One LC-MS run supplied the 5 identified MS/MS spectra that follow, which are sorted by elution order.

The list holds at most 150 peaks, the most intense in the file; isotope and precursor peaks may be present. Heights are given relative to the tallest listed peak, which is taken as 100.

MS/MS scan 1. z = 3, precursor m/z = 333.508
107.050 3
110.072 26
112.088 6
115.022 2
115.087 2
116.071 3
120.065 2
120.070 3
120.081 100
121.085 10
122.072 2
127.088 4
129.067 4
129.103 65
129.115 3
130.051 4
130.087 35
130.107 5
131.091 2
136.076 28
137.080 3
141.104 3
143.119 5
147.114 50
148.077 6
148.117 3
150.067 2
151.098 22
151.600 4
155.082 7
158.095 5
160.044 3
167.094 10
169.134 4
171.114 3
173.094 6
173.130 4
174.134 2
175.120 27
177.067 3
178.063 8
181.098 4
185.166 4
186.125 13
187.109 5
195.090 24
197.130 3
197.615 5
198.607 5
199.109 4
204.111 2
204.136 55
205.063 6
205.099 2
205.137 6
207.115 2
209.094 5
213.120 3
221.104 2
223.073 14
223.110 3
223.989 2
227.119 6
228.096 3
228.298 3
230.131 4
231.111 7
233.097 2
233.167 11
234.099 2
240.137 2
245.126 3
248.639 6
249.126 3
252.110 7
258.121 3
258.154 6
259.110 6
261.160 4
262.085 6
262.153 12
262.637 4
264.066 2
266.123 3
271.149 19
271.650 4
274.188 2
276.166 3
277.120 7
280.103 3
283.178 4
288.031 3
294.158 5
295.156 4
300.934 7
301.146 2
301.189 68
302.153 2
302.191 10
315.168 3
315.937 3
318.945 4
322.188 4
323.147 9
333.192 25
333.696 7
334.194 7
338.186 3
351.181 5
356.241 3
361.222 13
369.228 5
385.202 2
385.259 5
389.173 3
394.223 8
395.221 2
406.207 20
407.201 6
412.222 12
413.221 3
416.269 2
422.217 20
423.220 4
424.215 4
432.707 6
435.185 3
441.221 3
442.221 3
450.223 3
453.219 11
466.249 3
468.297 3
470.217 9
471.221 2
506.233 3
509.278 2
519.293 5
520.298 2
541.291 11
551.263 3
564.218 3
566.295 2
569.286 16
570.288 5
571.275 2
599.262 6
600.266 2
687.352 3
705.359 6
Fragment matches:
147.11 → y1 +K
204.14 → y2 +G
301.19 → y3 +P
151.10 → y3 2+
705.36 → y7
450.22 → y9 2+ +GH
294.16 → b3 +VGH
351.18 → b4 +G
422.22 → b5 +A
569.29 → b6 +F
130.09 → y1-NH3
186.13 → y2-H2O
187.11 → y2-NH3
283.18 → y3-H2O
412.22 → y4-H2O
687.35 → y7-H2O
441.22 → y9-H2O 2+
129.10 → a2
394.22 → a5
541.29 → a6
127.09 → internal PG-CO
129.07 → internal GA
155.08 → internal PG
167.09 → internal GH-CO
195.09 → internal GH
249.13 → internal FE-CO
252.11 → internal GHG
259.11 → internal FE-H2O
277.12 → internal FE
323.15 → internal GHGA
110.07 → H immonium
120.08 → F immonium
121.09 → F immonium isotope
131.09 → y1-NH3 isotope
148.12 → y1 isotope
151.60 → y3 2+ isotope
205.14 → y2 isotope
302.19 → y3 isotope
423.22 → b5 isotope
570.29 → b6 isotope
Possible peptides:
  VGHGAFEPGK: 0.99
Elemental formula: C45H67N13O13
Share of listed intensity explained: 55%
Protein's organism: Bombyx mori

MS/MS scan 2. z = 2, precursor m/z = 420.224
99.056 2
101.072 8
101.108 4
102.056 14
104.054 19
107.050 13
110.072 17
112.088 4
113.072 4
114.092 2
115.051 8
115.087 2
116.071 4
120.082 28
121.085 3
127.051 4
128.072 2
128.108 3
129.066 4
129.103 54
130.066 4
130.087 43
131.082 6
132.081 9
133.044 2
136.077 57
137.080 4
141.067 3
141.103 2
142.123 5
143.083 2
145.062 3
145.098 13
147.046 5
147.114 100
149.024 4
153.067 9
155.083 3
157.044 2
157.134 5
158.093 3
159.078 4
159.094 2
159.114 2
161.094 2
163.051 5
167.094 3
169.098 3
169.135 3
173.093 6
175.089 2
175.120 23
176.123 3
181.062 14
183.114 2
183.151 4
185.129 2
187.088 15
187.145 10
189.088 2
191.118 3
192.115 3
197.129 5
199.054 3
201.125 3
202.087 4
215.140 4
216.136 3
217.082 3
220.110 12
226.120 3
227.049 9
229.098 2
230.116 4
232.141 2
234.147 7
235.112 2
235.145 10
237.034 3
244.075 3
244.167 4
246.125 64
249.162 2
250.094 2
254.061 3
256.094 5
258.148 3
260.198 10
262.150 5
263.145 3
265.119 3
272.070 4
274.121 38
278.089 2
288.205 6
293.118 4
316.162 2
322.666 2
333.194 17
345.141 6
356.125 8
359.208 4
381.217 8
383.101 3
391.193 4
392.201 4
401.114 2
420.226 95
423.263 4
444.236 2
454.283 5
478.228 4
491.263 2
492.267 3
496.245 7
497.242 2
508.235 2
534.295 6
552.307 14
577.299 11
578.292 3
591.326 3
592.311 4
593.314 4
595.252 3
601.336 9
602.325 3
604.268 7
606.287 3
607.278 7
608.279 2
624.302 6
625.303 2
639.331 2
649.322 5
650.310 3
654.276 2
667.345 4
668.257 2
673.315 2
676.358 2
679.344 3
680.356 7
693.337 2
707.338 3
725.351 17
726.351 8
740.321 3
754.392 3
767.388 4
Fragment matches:
147.11 → y1 +K
234.15 → y2 +S
381.22 → y3 +F
496.25 → y4 +D
624.30 → y5 +Q
725.35 → y6 +T
215.14 → b2 +IT
129.10 → y1-H2O
130.09 → y1-NH3
216.14 → y2-H2O
478.23 → y4-H2O
606.29 → y5-H2O
607.28 → y5-NH3
707.34 → y6-H2O
197.13 → b2-H2O
187.15 → a2
345.14 → internal TQD
101.07 → Q immonium
101.11 → K immonium
120.08 → F immonium
121.09 → F immonium isotope
608.28 → y5-NH3 isotope
625.30 → y5 isotope
726.35 → y6 isotope
Possible peptides:
  ITQDFSK picked at isotope +1: 0.99
Elemental formula: C37H59N9O13
Share of listed intensity explained: 29%
Protein's organism: Bombyx mori

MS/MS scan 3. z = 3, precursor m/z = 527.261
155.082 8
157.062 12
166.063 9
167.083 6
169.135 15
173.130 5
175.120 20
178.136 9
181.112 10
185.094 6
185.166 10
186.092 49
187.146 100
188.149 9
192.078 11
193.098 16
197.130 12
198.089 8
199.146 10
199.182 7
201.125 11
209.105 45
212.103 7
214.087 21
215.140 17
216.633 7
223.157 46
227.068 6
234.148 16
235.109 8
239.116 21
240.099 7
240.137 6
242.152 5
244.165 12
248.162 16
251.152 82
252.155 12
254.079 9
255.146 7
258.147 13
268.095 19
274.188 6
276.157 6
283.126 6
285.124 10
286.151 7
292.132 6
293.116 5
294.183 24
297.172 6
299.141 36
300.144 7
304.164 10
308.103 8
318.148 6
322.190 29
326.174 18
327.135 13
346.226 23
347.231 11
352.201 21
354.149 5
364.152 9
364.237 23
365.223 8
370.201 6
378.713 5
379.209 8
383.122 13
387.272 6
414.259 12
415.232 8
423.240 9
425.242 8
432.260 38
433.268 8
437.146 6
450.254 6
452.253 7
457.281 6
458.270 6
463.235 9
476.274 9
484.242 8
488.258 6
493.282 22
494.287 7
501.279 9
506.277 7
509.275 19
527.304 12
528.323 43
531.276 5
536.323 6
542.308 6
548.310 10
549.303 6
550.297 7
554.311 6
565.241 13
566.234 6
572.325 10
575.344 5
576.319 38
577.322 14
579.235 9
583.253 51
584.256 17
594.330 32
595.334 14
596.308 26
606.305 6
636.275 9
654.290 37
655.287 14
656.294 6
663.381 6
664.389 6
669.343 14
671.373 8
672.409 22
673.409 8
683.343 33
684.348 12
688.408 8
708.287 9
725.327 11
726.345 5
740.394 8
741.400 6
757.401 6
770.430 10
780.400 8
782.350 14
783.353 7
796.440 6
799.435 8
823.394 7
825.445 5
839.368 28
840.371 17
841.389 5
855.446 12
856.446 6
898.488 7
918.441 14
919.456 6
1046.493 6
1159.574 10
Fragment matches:
276.16 → y2 +EK
432.26 → y3 +R
216.63 → y3 2+
583.25 → y4 +C(triox)
292.13 → y4 2+
654.29 → y5 +A
725.33 → y6 +A
782.35 → y7 +G
839.37 → y8 +G
251.15 → b2 +HL
364.24 → b3 +I
493.28 → b4 +E
594.33 → b5 +T
855.45 → b8 +FGG
258.15 → y2-H2O
415.23 → y3-NH3
565.24 → y4-H2O
566.23 → y4-NH3
283.13 → y4-H2O 2+
636.28 → y5-H2O
346.23 → b3-H2O
576.32 → b5-H2O
780.40 → b7-H2O
223.16 → a2
437.15 → internal C(triox)RE
252.16 → b2 isotope
347.23 → b3-H2O isotope
433.27 → y3 isotope
494.29 → b4 isotope
577.32 → b5-H2O isotope
584.26 → y4 isotope
595.33 → b5 isotope
655.29 → y5 isotope
656.29 → y5 2nd isotope
783.35 → y7 isotope
840.37 → y8 isotope
856.45 → b8 isotope
Possible peptides:
  HLIETFGGAAC(triox)REK: 0.90
Elemental formula: C66H106N20O23S
Share of listed intensity explained: 34%
Protein's organism: Bombyx mori

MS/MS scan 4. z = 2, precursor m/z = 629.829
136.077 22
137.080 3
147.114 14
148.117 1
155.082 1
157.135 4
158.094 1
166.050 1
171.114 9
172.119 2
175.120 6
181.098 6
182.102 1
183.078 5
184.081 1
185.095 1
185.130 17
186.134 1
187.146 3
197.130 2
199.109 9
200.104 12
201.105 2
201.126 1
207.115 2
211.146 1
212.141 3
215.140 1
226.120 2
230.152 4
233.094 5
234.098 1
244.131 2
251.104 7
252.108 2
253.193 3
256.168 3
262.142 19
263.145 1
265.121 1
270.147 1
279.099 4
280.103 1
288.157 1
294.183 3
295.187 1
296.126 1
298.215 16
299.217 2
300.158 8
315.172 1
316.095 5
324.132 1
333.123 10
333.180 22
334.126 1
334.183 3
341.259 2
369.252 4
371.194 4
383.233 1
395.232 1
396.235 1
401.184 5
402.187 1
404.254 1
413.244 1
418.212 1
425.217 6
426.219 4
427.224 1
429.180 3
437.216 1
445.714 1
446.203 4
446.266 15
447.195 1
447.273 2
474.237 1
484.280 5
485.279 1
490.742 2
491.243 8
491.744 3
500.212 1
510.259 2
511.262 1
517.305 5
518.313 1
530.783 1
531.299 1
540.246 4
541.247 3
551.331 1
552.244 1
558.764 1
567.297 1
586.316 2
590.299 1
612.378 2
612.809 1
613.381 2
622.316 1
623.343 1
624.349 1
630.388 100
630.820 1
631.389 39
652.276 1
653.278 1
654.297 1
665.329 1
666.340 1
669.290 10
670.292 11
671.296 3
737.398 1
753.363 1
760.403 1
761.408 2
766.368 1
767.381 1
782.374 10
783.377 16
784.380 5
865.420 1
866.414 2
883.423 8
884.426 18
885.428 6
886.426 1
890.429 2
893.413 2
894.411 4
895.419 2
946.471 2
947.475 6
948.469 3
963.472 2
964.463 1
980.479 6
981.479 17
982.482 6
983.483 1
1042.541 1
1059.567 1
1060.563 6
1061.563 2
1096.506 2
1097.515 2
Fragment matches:
147.11 → y1 +K
294.18 → y2 +F
395.23 → y3 +T
510.26 → y4 +D
623.34 → y5 +L
760.40 → y6 +H
946.47 → y8 +GE
200.10 → b2 +AQ
183.08 → b2-NH3
474.24 → b9-H2O 2+
148.12 → y1 isotope
184.08 → b2-NH3 isotope
201.11 → b2 isotope
295.19 → y2 isotope
396.24 → y3 isotope
511.26 → y4 isotope
Possible peptides:
  AQLGEHLDTFK: 0.90
Elemental formula: C56H87N15O18
Share of listed intensity explained: 7%

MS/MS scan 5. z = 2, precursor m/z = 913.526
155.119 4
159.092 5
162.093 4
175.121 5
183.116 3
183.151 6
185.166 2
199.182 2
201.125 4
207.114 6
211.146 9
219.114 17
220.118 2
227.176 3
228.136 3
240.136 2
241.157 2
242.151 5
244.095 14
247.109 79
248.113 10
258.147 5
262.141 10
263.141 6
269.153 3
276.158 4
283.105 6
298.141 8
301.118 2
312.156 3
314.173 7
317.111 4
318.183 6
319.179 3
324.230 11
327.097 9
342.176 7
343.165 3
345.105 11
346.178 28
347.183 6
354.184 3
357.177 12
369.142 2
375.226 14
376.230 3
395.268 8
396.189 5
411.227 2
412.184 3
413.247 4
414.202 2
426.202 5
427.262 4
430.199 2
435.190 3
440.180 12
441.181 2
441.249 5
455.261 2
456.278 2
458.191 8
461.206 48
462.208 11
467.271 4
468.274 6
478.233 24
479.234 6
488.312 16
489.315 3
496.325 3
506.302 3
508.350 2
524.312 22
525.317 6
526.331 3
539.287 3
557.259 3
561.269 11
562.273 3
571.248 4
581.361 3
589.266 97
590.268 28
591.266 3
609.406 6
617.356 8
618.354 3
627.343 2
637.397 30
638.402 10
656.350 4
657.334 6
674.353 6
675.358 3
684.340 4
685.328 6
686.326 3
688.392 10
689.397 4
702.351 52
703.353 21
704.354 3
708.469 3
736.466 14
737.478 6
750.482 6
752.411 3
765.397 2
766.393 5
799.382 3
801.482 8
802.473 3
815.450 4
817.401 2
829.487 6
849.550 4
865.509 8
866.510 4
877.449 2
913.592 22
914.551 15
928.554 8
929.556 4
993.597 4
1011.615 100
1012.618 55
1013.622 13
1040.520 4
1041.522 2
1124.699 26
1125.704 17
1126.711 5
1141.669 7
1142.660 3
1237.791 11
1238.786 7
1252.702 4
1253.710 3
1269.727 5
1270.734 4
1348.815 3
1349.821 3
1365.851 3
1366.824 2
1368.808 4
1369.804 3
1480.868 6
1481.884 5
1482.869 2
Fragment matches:
276.16 → y2 +EK
375.23 → y3 +V
488.31 → y4 +L
617.36 → y5 +E
688.39 → y6 +A
801.48 → y7 +L
1011.62 → y9 +PL
1124.70 → y10 +I
1237.79 → y11 +L
1365.85 → y12 +Q
1480.87 → y13 +D
247.11 → b2 +(+26)-YG
346.18 → b3 +V
461.21 → b4 +D
589.27 → b5 +Q
702.35 → b6 +L
258.15 → y2-H2O
993.60 → y9-H2O
1348.82 → y12-NH3
684.34 → b6-H2O
685.33 → b6-NH3
162.09 → a1
219.11 → a2
318.18 → a3
561.27 → a5
674.35 → a6
183.15 → internal IP-CO
199.18 → internal LI-CO
211.15 → internal IP
227.18 → internal LI
242.15 → internal QL
244.10 → internal DQ
314.17 → internal LAE
324.23 → internal LIP
343.17 → internal VDQ
357.18 → internal DQL
395.27 → internal PLLA
524.31 → internal PLLAE
637.40 → internal PLLAEL
220.12 → a2 isotope
248.11 → b2 isotope
347.18 → b3 isotope
376.23 → y3 isotope
462.21 → b4 isotope
489.32 → y4 isotope
525.32 → internal PLLAE isotope
562.27 → a5 isotope
590.27 → b5 isotope
618.35 → y5 isotope
638.40 → internal PLLAEL isotope
675.36 → a6 isotope
686.33 → b6-NH3 isotope
689.40 → y6 isotope
703.35 → b6 isotope
704.35 → b6 2nd isotope
1012.62 → y9 isotope
1013.62 → y9 2nd isotope
1125.70 → y10 isotope
1126.71 → y10 2nd isotope
1238.79 → y11 isotope
1349.82 → y12-NH3 isotope
Possible peptides:
  (+26)-YGVDQLIPLLAELVEK: 0.90
Share of listed intensity explained: 68%

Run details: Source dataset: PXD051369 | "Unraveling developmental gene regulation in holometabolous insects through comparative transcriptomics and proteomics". Taxonomy: Bombyx mori. Recorded for this sample: material: whole animal; time: egg, freshly laid (white); stage: egg. Proteins were proteolysed with trypsin. The peptide ions were fragmented by HCD; the mass spectrometer was Orbitrap Exploris 480.